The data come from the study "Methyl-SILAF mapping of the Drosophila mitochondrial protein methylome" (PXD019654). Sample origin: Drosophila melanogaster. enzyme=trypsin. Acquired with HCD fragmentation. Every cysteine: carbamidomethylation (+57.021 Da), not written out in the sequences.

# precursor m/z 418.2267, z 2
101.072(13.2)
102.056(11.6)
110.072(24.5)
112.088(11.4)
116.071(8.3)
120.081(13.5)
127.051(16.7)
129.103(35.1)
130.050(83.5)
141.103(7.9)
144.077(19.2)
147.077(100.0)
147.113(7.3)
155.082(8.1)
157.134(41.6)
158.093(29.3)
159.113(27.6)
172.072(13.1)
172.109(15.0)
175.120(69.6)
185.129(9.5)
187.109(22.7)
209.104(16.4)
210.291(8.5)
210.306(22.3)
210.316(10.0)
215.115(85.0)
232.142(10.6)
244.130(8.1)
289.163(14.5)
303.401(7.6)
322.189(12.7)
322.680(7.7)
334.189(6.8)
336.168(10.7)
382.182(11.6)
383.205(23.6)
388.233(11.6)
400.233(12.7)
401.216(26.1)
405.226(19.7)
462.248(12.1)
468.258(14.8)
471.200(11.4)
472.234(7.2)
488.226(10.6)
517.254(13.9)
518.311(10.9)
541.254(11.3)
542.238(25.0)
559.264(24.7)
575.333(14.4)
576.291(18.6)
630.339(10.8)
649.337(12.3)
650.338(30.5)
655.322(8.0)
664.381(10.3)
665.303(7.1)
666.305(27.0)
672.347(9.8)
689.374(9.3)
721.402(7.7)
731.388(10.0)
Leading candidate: NGPVHAIQ
Certainty: 0.98
Modified residues: none
Chemical formula: C36H58N12O11
Monoisotopic mass: 834.4348 Da
Mass error: +4.8 ppm
Matched intensity: 33%
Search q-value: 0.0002
Neutral mass: 834.439 Da
Fragment annotation:
Q immonium: 101.072
H immonium: 110.072
y1-17: 130.050
a2: 144.077
y1: 147.077
b2: 172.072
HAI internal: 322.189
PVH internal: 334.189
PVHA internal: 405.226
y4: 468.258
b5-17: 488.226
PVHAI internal: 518.311
b6-17: 559.264
b6: 576.291
y6: 664.381
b7-17: 672.347
b7: 689.374
y7: 721.402